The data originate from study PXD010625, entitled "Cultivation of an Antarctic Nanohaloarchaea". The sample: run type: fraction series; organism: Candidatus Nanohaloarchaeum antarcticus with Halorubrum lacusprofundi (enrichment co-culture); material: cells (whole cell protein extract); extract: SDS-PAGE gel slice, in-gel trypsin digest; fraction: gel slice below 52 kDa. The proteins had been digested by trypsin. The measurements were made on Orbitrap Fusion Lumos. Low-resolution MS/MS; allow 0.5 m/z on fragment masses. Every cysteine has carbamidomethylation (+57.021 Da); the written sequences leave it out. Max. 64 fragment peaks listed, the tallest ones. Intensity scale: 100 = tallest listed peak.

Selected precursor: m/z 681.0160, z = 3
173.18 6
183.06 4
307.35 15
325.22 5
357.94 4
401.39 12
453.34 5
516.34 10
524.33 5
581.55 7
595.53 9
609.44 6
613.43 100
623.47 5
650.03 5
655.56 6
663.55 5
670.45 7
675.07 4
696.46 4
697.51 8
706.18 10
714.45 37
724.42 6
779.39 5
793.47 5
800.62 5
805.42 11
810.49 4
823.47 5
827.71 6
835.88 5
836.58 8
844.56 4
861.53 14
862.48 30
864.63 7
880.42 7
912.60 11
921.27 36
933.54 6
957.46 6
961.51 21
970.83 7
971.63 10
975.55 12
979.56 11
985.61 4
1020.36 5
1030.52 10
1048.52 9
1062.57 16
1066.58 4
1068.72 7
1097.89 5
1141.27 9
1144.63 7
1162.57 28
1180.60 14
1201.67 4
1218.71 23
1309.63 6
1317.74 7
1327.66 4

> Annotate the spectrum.
613.43 y5; 714.45 y6; 921.27 y17²⁺; 862.48 b9-H2O; 1162.57 b12-H2O; 1218.71 y11; 961.51 b10-H2O; 1062.57 y9; 307.35 y5²⁺; 861.53 y7; 1180.60 b12; 975.55 y8; 401.39 y3; 805.42 b8-H2O; 979.56 b10; 516.34 y4; 1048.52 b11-H2O; 595.53 y16³⁺ or y5-H2O; 697.51 y6-NH3; 1144.63 y10-NH3; 880.42 b9; 1317.74 y12; 581.55 y10²⁺; 1309.63 b13-H2O; 957.46 y8-H2O; 724.42 b7; 173.18 a2; 835.88 y15²⁺; 823.47 b8; 1327.66 b13; 1201.67 y11-NH3; 357.94 y6²⁺; 844.56 y7-NH3; 1066.58 b11; 183.06 b2-H2O

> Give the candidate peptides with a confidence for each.
EAGLTDHVGVSNFTPDLLR 99%

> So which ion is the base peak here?
m/z 613.43 is due to y5, that is, the last 5 residues (PDLLR), charge 1+.

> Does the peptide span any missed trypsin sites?
Count: 0.